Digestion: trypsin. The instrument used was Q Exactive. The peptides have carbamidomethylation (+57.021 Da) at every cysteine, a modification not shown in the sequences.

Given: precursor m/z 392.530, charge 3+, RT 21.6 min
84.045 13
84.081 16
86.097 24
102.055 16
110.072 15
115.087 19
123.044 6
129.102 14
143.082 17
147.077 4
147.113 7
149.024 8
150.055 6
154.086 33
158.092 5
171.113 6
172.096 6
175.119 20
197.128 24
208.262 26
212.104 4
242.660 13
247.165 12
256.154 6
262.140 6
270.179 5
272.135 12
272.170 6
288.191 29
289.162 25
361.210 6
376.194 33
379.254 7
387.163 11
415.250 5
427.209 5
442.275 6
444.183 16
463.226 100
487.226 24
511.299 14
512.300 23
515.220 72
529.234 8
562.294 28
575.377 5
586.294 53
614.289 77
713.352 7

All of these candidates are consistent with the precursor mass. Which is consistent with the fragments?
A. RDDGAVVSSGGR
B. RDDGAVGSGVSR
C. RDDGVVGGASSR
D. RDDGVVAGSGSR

A: RDDGAVVSSGGR.

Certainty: almost certain, 99%
Peak identities:
463.226,y5
614.289,b6
515.220,b5
586.294,a6
376.194,y4
562.294,y6
289.162,y3
487.226,a5
175.119,y1
444.183,b4
272.135,b2
387.163,b3
713.352,b7
171.113,internal-AV
270.179,internal-AVV
158.092,y1-NH3